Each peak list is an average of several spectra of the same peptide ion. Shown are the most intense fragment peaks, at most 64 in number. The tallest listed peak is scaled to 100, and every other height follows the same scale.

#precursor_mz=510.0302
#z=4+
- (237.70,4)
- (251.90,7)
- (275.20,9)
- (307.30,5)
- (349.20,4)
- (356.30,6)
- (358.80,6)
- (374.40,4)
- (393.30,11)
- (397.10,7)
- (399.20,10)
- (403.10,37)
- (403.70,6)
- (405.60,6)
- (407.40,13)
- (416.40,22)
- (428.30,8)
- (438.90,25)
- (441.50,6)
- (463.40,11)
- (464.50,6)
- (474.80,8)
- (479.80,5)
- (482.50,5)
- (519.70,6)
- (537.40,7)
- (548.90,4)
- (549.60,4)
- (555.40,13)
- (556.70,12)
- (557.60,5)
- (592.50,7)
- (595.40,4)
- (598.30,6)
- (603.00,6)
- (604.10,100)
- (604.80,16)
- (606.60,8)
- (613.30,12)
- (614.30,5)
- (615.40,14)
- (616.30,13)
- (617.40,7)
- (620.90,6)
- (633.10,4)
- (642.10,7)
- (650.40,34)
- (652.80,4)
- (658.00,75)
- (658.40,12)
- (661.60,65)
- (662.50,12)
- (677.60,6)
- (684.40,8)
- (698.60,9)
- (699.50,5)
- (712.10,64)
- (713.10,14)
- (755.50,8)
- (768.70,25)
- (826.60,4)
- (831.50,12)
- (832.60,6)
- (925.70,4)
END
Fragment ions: 399.20: y3 +SHR | 613.30: y5 +TL | 684.40: y6 +A | 755.50: y7 +A | 826.60: y8 +A | 925.70: y9 +V | 463.40: y9++ | 604.10: y12++ +PAI | 403.10: y12+++ | 661.60: y13++ +D | 712.10: y14++ +T | 768.70: y15++ +I | 275.20: b2 +HH | 615.40: b5 +VQI | 831.50: b7 +TD | 416.40: b7++ | 556.70: b10++ +PAI | 606.60: b11++ +V | 642.10: b12++ +A | 428.30: b12+++ | 677.60: b13++ +A | 356.30: b3-H2O | 555.40: y11++ or y16+++ | 614.30: y5 isotope
Peptide candidates:
* HHVQITDPAIVAAATLSHR 99%
Matched intensity: 55%; Cleavages seen: 11 of 18; From protein: Chaperone protein ClpB (clpB, P63284); Organism: Escherichia coli; Residues whose order the peaks leave open: V3-Q4, P8-I10, T15-L16, S17-R19

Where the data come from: Organism: Escherichia coli. MS2 fragmentation method: CID. Low-resolution MS/MS; allow 0.5 m/z on fragment masses.